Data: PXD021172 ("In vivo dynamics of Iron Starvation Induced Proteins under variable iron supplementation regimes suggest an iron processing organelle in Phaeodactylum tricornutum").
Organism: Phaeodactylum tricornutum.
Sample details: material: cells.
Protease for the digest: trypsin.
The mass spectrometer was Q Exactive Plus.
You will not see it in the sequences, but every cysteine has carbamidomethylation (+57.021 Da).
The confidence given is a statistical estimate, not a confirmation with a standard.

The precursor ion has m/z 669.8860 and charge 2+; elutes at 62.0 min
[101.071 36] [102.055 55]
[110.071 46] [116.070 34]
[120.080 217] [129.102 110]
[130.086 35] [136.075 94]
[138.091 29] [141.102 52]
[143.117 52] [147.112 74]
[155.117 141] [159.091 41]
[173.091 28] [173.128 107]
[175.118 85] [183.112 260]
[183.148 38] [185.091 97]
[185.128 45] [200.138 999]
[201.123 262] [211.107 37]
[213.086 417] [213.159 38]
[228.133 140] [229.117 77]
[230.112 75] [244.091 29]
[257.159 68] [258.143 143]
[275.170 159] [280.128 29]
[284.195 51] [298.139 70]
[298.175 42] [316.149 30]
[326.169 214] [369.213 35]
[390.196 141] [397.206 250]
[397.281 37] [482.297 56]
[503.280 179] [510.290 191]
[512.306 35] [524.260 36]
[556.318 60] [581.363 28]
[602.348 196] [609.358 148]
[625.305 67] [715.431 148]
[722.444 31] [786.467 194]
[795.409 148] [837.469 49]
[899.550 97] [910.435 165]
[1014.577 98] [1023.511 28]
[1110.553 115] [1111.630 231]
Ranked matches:
1. NLPDIAIVIDQK (secure, 99%)
Modified residues: none
Formula: C60H103N15O19
Calculated mass: 1337.7555 Da
Mass error: +1.5 ppm
Cleavages seen: 10 of 11
From protein: Small ribosomal subunit protein uS2c (rps2, A0T0E0)
Position in protein: 156-167
Neutral mass: 1337.757 Da
Order taken from the database: N1-L2
Annotation:
[101.071 36] [imm. Q] [102.055 55] [unassigned]
[110.071 46] [unassigned] [116.070 34] [unassigned]
[120.080 217] [unassigned] [129.102 110] [y1-18]
[130.086 35] [y1-17] [136.075 94] [unassigned]
[138.091 29] [unassigned] [141.102 52] [unassigned]
[143.117 52] [unassigned] [147.112 74] [y1]
[155.117 141] [unassigned] [159.091 41] [unassigned]
[173.091 28] [unassigned] [173.128 107] [unassigned]
[175.118 85] [unassigned] [183.112 260] [unassigned]
[183.148 38] [unassigned] [185.091 97] [int. PD-28]
[185.128 45] [int. IA] [200.138 999] [a2]
[201.123 262] [int. DI-28] [211.107 37] [b2-17]
[213.086 417] [int. PD] [213.159 38] [int. IV]
[228.133 140] [b2] [229.117 77] [int. DI]
[230.112 75] [unassigned] [244.091 29] [int. DQ]
[257.159 68] [y2-18] [258.143 143] [y2-17]
[275.170 159] [y2] [280.128 29] [unassigned]
[284.195 51] [int. AIV] [298.139 70] [unassigned]
[298.175 42] [unassigned] [316.149 30] [unassigned]
[326.169 214] [int. LPD] [369.213 35] [unassigned]
[390.196 141] [y3] [397.206 250] [int. PDIA]
[397.281 37] [int. IAIV] [482.297 56] [unassigned]
[503.280 179] [y4] [510.290 191] [int. PDIAI]
[512.306 35] [unassigned] [524.260 36] [unassigned]
[556.318 60] [y10^2] [581.363 28] [unassigned]
[602.348 196] [y5] [609.358 148] [int. PDIAIV]
[625.305 67] [unassigned] [715.431 148] [y6]
[722.444 31] [unassigned] [786.467 194] [y7]
[795.409 148] [unassigned] [837.469 49] [unassigned]
[899.550 97] [y8] [910.435 165] [unassigned]
[1014.577 98] [y9] [1023.511 28] [unassigned]
[1110.553 115] [unassigned] [1111.630 231] [y10]